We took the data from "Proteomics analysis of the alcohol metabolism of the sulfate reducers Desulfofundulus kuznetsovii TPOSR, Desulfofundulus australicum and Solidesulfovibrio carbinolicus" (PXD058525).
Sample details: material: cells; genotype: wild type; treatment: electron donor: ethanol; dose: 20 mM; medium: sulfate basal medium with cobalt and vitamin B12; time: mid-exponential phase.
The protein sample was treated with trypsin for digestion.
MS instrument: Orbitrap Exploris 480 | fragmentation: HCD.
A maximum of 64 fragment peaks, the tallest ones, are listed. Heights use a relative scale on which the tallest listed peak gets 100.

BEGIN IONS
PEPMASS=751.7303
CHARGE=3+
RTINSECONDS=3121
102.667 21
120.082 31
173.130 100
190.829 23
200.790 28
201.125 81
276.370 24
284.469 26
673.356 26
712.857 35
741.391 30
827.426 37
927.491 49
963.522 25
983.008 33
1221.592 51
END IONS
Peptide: SLAQSITAFLEETLTSEKER 90%
Chemical formula: C97H161N25O36 | Precursor error: +6.9 ppm | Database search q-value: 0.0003 | Source protein: diguanylate cyclase (C3Y92_13185, A0A4P6HVH0) | Precursor neutral mass: 2252.169 Da
Peak assignments: 173.130 = a2, 201.125 = b2, 1221.592 = y10, 927.491 = y16 2+, 827.426 = y14 2+, 983.008 = y17-NH3 2+, 120.082 = imm(F), 741.391 = y12 2+, 963.522 = y8